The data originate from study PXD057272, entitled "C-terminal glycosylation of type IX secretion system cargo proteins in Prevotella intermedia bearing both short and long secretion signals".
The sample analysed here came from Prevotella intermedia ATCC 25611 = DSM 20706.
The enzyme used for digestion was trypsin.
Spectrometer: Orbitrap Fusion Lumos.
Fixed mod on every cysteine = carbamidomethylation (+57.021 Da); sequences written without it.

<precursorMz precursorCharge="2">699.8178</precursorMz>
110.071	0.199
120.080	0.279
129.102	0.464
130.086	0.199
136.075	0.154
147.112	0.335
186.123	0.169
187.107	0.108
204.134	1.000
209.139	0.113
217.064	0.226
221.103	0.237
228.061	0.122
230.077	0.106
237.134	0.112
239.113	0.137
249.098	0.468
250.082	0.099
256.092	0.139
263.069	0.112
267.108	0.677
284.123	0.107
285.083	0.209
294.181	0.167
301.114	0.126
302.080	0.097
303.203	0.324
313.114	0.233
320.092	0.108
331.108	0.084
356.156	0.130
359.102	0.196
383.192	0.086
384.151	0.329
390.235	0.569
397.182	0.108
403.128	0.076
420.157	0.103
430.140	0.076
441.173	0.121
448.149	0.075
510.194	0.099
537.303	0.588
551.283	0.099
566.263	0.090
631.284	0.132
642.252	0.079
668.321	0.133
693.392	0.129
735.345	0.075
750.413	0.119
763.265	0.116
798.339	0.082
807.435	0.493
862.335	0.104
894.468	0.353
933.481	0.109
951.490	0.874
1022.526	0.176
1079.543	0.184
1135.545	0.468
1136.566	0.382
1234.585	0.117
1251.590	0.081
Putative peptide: M(ox)N(deam)GGAGSGGGVFSVGK (confidence 99%)
Molecular formula: C57H91N17O22S | Error: -2.5 ppm | Matched intensity: 65% | Precursor neutral mass: 1397.621 Da | Residues the ladder does not order: none
Fragment assignments: y1 +K at 147.112, y2 +G at 204.134, y3 +V at 303.203, y4 +S at 390.235, y5 +F at 537.303, y7 +GV at 693.392, y8 +G at 750.413, y9 +G at 807.435, y10 +S at 894.468, y11 +G at 951.490, y12 +A at 1022.526, y13 +G at 1079.543, y14 +G at 1136.566, y15 +N(deam) at 1251.590, b2 +M(ox)N(deam) at 263.069, b3 +G at 320.092, b5 +GA at 448.149, b10 at 763.265, b11 +V at 862.335, y1-H2O at 129.102, y1-NH3 at 130.086, y2-H2O at 186.123, y2-NH3 at 187.107, y11-H2O at 933.481, b3-CH4SO at 256.092, b3-H2O at 302.080, b4-CH4SO at 313.114, b4-H2O at 359.102, b5-CH4SO at 384.151, b5-H2O at 430.140, b6-CH4SO at 441.173, b11-CH4SO at 798.339, a5 at 420.157, internal N(deam)GG at 230.077, internal N(deam)GGA at 301.114, F immonium at 120.080